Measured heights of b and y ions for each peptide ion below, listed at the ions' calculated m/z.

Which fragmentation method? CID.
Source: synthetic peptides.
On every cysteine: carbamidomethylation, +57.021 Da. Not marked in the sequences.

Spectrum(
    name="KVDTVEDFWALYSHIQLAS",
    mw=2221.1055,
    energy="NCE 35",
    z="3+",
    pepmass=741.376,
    mz_array=[228.171,272.160,290.171,343.198,378.206,394.195,418.230,444.245,467.729,516.280,531.314,543.314,551.798,560.769,596.288,652.830,668.373,672.356,718.372,734.361,755.405,775.886,777.877,787.383,840.407,846.407,902.949,918.468,934.452,940.465,966.978,997.978,1023.520,1031.552,1047.513,1059.039,1102.589,1120.531,1191.568,1304.652,1467.715,1550.764,1554.747,1804.891],
    intensity_array=[1,4,2,1,1,1,1,1,1,1,1,1,1,1,5,3,3,2,1,1,1,1,1,1,1,7,13,2,2,1,100,1,92,1,1,14,1,1,3,1,1,1,1,1],
    ann=["b2","b5 2+","y3","b3","y7 2+","b7 2+","y4","b4","b8 2+","y9 2+","y5","b5","y10 2+","b9 2+","b10 2+","b11 2+","y6","b6","y12 2+","b12 2+","y7","y13 2+","b13 2+","b7","y14 2+","b14 2+","b15 2+","y8","b8","y16 2+","b16 2+","y17 2+","b17 2+","y9","y18 2+","b18 2+","y10","b9","b10","b11","b12","y13","b13","b15"]
)

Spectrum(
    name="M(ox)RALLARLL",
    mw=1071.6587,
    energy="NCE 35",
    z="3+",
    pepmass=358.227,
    mz_array=[132.102,152.576,188.094,201.147,236.666,244.636,245.186,293.208,301.178,304.144,336.697,349.750,375.181,385.268,401.287,414.747,463.319,471.289,472.324,488.265,585.408,601.349,672.386,698.492,769.529],
    intensity_array=[9,1,1,1,12,17,17,46,48,1,26,6,6,1,11,4,1,10,100,65,27,8,1,1,1],
    ann=["y1","b2 2+","b3 2+","y3 2+","y4 2+","b4 2+","y2","y5 2+","b5 2+","b2","b6 2+","y6 2+","b3","y7 2+","y3","b7 2+","y8 2+","b8 2+","y4","b4","y5","b5","b6","y6","y7"]
)

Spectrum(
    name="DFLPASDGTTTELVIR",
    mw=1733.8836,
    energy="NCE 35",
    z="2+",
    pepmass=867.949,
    mz_array=[263.103,288.203,376.187,387.271,473.239,495.285,500.355,544.277,629.398,631.309,680.359,730.446,736.901,746.336,803.357,810.436,831.493,904.405,932.541,989.563,1005.452,1104.589,1106.500,1191.622,1235.543,1262.659,1348.627,1359.711,1447.695,1472.796,1560.779],
    intensity_array=[2,2,1,2,1,1,3,2,2,2,100,3,16,4,3,2,5,2,2,5,2,3,4,6,1,1,2,20,2,1,5],
    ann=["b2","y2","b3","y3","b4","y9 2+","y4","b5","y5","b6","y13 2+","y6","y14 2+","b7","b8","y15 2+","y7","b9","y8","y9","b10","y10","b11","y11","b12","y12","b13","y13","b14","y14","b15"]
)

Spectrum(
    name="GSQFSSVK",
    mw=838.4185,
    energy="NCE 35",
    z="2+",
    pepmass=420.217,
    mz_array=[145.061,147.113,246.181,273.119,284.160,333.213,348.190,507.220,567.314,594.252,693.320,695.372,782.404],
    intensity_array=[9,7,7,12,1,14,100,6,94,2,10,37,1],
    ann=["b2","y1","y2","b3","y5 2+","y3","y6 2+","b5","y5","b6","b7","y6","y7"]
)

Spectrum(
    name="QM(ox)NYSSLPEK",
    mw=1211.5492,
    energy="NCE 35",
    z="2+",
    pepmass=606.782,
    mz_array=[276.101,276.155,373.208,390.144,412.213,469.235,486.292,542.753,553.208,573.324,640.240,660.356,727.272,823.420,840.356,937.408,937.463,1066.451,1084.498],
    intensity_array=[4,4,100,1,1,1,13,3,2,20,1,65,1,16,5,18,18,1,1],
    ann=["b2","y2","y3","b3","y7 2+","y8 2+","y4","y9 2+","b4","y5","b5","y6","b6","y7","b7","b8","y8","b9","y9"]
)

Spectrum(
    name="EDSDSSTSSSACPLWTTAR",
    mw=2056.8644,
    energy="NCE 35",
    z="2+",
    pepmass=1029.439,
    mz_array=[332.109,347.204,447.136,448.251,534.168,538.271,621.200,625.303,634.331,719.343,722.247,747.415,762.859,806.375,809.280,844.468,863.889,896.312,907.405,983.344,1004.498,1054.381,1075.535,1162.567,1214.411,1249.599,1311.464,1336.631,1424.548,1437.679,1524.711,1610.628,1611.743,1711.675,1726.770,1812.723,1813.802,1883.760],
    intensity_array=[1,4,1,30,1,1,2,1,28,1,3,2,1,2,4,100,1,4,4,6,61,7,27,32,20,28,1,23,9,11,6,15,14,3,1,1,1,2],
    ann=["b3","y3","b4","y4","b5","y9 2+","b6","y11 2+","y5","y13 2+","b7","y6","y14 2+","y15 2+","b8","y7","y16 2+","b9","y17 2+","b10","y8","b11","y9","y10","b12","y11","b13","y12","b14","y13","y14","b15","y15","b16","y16","b17","y17","b18"]
)

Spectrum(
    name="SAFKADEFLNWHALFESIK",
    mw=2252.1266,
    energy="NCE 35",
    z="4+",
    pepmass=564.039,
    mz_array=[159.076,253.142,260.197,306.145,310.656,315.512,347.229,368.716,375.177,377.538,404.234,415.552,448.711,453.247,472.764,476.271,482.898,502.270,505.253,505.277,506.577,544.272,545.284,593.295,607.305,620.304,622.825,623.340,636.309,650.004,655.314,679.367,699.026,703.014,722.705,736.424,749.346,752.901,759.362,807.461,815.904,817.422,896.415,910.454,944.520,1009.499,1130.599],
    intensity_array=[1,1,1,1,2,1,3,1,5,1,1,3,11,15,9,2,1,33,11,11,3,1,2,1,1,3,64,85,1,10,1,100,1,1,16,3,29,33,3,8,2,6,24,10,3,1,1],
    ann=["b2","b5 2+","y2","b3","b6 2+","y8 3+","y3","y6 2+","b7 2+","y9 3+","y7 2+","y10 3+","b8 2+","y11 3+","y8 2+","y4","b12 3+","y12 3+","b9 2+","b5","b13 3+","b14 3+","y13 3+","b15 3+","y15 3+","b6","y10 2+","y5","b16 3+","y16 3+","b11 2+","y11 2+","y17 3+","b18 3+","y18 3+","y6","b7","y12 2+","b13 2+","y7","b14 2+","y13 2+","b8","y15 2+","y8","b9","y9"]
)

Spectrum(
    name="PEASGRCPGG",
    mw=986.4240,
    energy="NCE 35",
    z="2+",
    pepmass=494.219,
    mz_array=[227.103,230.114,273.626,298.140,302.137,345.653,379.666,381.172,385.172,390.144,428.193,442.193,445.693,456.703,546.245,598.294,603.267,690.299,758.325,761.336,855.378,890.378],
    intensity_array=[33,7,1,16,1,3,3,4,7,4,6,5,5,13,4,6,24,33,7,100,1,14],
    ann=["b2","y3","y5 2+","b3","y6 2+","y7 2+","b7 2+","y8 2+","b4","y4","b8 2+","b5","y9 2+","b9 2+","y5","b6","y6","y7","b7","y8","b8","y9"]
)

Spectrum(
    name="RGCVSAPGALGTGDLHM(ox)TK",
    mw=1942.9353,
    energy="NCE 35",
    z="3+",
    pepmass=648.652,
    mz_array=[198.102,214.130,237.118,248.160,266.631,280.634,316.153,323.173,364.679,374.160,380.687,393.190,395.196,409.197,428.708,459.721,473.229,485.250,488.232,513.761,532.255,544.774,560.261,564.285,580.292,592.796,608.803,631.298,645.339,657.330,692.848,706.851,728.351,736.364,760.366,775.381,785.372,817.387,848.898,856.409,865.914,894.424,899.422,918.435,969.493,975.456,1026.515,1088.541,1127.563,1159.578,1184.584,1216.599,1299.611,1313.652,1412.695],
    intensity_array=[1,1,1,3,1,1,1,7,4,2,2,11,15,8,36,19,7,20,33,29,23,28,9,13,9,5,3,96,1,13,2,3,4,2,16,28,32,51,18,100,2,5,16,25,36,77,15,9,4,1,1,2,6,1,2],
    ann=["y3 2+","b2","b4 2+","y2","y4 2+","b5 2+","b6 2+","y5 2+","b7 2+","b3","y6 2+","b8 2+","y3","y7 2+","b9 2+","y8 2+","b4","b10 2+","y9 2+","b11 2+","y4","y10 2+","b5","b12 2+","y11 2+","b13 2+","y12 2+","b6","y5","y13 2+","y14 2+","b15 2+","b7","y15 2+","y6","b16 2+","b8","y7","b17 2+","b9","y17 2+","y18 2+","b18 2+","y8","b10","y9","b11","y10","b12","y11","b13","y12","b14","y13","b15"]
)

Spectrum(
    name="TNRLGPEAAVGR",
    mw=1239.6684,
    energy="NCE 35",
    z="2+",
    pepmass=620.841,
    mz_array=[175.119,216.098,232.140,320.182,331.209,350.193,372.199,378.704,384.704,402.246,420.222,435.246,473.283,485.283,505.275,513.296,533.786,542.305,570.318,602.326,639.357,699.378,756.400,768.400,839.437,869.484,910.474,1009.543,1025.585,1066.564],
    intensity_array=[2,5,7,4,12,4,36,3,2,13,6,5,87,16,23,34,10,16,17,83,6,35,100,64,10,88,23,26,2,31],
    ann=["y1","b2","y2","b6 2+","y3","y7 2+","b3","y8 2+","b7 2+","y4","b8 2+","y9 2+","y5","b4","b10 2+","y10 2+","b11 2+","b5","y11 2+","y6","b6","y7","y8","b7","b8","y9","b9","b10","y10","b11"]
)

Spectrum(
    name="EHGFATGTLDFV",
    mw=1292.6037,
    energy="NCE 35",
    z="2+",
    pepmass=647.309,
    mz_array=[265.155,267.109,324.130,350.656,380.182,401.180,457.722,471.199,493.266,515.235,542.236,582.788,588.770,594.313,700.305,752.383,801.353,823.420,914.437,970.488,1027.510,1029.464,1164.568,1176.532],
    intensity_array=[16,1,1,1,5,1,1,4,6,33,12,1,100,3,2,11,13,4,24,1,1,47,1,4],
    ann=["y2","b2","b3","b7 2+","y3","b8 2+","b9 2+","b4","y4","b10 2+","b5","y11 2+","b11 2+","y5","b7","y7","b8","y8","b9","y9","y10","b10","y11","b11"]
)